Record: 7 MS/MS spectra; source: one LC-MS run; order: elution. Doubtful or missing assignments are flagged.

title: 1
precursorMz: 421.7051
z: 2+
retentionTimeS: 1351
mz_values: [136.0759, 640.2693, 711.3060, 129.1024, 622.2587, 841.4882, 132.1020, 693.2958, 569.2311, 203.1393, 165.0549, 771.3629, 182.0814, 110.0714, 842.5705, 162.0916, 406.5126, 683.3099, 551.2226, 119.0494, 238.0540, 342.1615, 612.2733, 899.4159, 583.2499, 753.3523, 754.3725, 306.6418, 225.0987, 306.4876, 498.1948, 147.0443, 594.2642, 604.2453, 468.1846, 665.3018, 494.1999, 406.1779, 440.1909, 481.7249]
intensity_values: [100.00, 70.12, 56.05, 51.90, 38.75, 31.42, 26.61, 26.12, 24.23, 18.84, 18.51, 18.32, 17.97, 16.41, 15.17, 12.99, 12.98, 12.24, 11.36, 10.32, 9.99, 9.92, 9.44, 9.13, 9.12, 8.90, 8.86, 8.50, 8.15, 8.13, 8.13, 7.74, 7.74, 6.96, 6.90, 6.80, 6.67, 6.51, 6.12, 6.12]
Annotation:
110.0714,imm H
132.1020,y1
203.1393,y2
225.0987,int(SH)
440.1909,a5
468.1846,b5
551.2226,b6-H2O
569.2311,b6
612.2733,a7
622.2587,b7-H2O
640.2693,b7
683.3099,a8
693.2958,b8-H2O
711.3060,b8
753.3523,y8-H2O
771.3629,y8
Leading candidate: AGDSHTAAL (very likely); SGDHATAAL (long shot)
Modified residues: none | Intensity explained: 48% | Observed mass: 841.396 Da

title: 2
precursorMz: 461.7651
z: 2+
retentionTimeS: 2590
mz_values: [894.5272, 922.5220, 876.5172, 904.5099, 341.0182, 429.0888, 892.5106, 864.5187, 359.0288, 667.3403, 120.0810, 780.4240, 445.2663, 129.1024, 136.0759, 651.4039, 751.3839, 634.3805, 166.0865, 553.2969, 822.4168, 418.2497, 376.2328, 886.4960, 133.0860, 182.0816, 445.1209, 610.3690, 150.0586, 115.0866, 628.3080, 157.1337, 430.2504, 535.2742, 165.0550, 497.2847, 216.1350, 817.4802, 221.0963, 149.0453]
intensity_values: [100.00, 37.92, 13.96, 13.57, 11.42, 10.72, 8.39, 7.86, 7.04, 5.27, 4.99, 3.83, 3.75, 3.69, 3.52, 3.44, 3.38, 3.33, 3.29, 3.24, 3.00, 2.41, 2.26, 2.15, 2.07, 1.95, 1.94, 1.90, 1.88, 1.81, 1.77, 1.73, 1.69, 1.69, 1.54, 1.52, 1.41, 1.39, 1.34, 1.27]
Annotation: none
Leading candidate: no peptide assigned
Observed mass: 921.516 Da

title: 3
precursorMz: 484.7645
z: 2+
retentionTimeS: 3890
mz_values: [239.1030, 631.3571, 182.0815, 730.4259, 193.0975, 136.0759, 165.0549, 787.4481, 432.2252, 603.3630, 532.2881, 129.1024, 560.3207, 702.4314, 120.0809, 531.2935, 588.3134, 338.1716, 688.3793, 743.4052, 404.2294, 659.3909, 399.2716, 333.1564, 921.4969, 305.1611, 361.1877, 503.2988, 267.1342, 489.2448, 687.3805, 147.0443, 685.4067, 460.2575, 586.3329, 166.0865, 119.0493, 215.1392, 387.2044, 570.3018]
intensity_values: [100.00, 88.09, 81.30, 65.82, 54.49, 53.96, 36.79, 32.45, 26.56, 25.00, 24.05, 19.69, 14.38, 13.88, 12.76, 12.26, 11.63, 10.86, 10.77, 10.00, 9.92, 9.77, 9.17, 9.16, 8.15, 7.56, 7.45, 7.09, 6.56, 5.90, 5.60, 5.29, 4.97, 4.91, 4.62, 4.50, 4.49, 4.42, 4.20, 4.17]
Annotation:
120.0809,imm F
136.0759,imm Y
182.0815,y1
239.1030,y2
333.1564,int(AGGF)
338.1716,y3
361.1877,int(GGFV)
532.2881,b6
603.3630,a7
631.3571,b7
702.4314,a8
730.4259,b8
787.4481,b9
Leading candidate: AKAGGFVVGY (very likely)
Modified residues: none | Intensity explained: 63% | Observed mass: 967.514 Da

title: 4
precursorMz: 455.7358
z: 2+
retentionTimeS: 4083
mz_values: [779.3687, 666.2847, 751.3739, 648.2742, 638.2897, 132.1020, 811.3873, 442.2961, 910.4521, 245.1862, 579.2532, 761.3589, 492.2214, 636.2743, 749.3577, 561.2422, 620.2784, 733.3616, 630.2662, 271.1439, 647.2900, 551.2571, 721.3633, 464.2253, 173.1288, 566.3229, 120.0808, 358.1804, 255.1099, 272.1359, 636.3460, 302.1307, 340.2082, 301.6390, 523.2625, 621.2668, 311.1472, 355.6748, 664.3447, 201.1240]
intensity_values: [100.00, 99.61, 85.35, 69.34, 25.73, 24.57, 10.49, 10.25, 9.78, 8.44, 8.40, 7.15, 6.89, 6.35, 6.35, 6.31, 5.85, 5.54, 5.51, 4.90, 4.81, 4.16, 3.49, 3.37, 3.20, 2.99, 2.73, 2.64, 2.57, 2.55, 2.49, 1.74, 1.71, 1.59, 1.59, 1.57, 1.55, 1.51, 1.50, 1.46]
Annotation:
132.1020,y1
173.1288,int(SL-CO)
201.1240,int(SL)
245.1862,y2
255.1099,b2-NH3
272.1359,b2
311.1472,b3-H2O
464.2253,a4
492.2214,b4
551.2571,a5
561.2422,b5-H2O
579.2532,b5
638.2897,a6
648.2742,b6-H2O
666.2847,b6
751.3739,a7
761.3589,b7-H2O
779.3687,b7
Leading candidate: DRGYSSLL (very likely)
Modified residues: none | Intensity explained: 83% | Observed mass: 909.457 Da

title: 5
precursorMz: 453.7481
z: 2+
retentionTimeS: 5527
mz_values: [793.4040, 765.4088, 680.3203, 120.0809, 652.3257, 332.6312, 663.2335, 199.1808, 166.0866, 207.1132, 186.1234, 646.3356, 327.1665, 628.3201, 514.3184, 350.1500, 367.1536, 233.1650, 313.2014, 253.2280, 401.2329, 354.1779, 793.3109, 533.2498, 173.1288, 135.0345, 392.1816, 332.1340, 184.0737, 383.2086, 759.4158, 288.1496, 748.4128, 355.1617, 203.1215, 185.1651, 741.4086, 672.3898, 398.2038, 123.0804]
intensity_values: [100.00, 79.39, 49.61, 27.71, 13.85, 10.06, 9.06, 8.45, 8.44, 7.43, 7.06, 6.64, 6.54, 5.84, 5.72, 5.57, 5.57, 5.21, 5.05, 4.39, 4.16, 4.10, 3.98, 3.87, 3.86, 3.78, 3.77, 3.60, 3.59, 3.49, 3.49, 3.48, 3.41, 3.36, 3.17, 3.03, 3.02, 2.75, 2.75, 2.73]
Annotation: none
Leading candidate: none found
Observed mass: 905.482 Da

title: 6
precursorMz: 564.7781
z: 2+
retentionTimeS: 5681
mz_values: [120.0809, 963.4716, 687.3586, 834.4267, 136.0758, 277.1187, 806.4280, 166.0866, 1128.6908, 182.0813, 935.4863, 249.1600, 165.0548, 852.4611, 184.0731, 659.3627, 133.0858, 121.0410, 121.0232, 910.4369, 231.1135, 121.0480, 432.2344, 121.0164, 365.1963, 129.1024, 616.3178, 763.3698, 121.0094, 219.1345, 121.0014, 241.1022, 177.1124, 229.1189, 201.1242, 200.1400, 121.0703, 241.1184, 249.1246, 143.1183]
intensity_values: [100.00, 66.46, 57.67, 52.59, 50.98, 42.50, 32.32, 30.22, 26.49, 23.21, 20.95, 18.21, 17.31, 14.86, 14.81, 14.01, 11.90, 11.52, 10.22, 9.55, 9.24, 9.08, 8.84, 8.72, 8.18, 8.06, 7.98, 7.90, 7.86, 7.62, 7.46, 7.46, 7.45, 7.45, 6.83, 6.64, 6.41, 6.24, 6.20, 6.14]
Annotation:
120.0809,imm F
166.0866,y1
277.1187,y2-H2O
432.2344,b3
616.3178,b5
659.3627,a6
687.3586,b6
806.4280,a7
834.4267,b7
963.4716,b8
Leading candidate: RQFPSAFEF (very likely)
Modified residues: none | Intensity explained: 53% | Observed mass: 1127.542 Da

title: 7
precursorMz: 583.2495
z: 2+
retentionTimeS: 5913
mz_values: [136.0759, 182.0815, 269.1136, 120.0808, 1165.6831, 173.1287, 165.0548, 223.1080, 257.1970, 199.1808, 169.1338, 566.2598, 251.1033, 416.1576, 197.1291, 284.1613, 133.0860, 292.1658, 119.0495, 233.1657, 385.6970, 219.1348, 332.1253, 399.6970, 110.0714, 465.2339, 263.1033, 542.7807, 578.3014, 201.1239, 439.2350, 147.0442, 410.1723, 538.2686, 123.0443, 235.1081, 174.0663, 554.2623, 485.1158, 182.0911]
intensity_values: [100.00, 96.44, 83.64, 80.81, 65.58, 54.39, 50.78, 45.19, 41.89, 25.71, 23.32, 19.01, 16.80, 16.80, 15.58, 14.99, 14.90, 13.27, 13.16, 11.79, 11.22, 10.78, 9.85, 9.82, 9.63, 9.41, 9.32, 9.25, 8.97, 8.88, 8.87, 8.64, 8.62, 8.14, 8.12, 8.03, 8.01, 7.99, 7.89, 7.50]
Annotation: none
Leading candidate: no peptide assigned
Observed mass: 1164.484 Da

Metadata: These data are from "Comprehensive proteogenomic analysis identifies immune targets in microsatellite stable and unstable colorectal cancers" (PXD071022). The sample derives from Homo sapiens. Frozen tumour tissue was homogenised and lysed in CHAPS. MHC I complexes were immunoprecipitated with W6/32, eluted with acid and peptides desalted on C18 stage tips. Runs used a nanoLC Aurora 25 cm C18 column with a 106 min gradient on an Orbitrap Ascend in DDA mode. The sample: material: primary tumor tissue (colon); clinical group: colorectal adenocarcinoma; extract: HLA class I peptides (W6/32 immunoprecipitation). Digestion: none; peptides measured without protease treatment. Instrument: Orbitrap Ascend.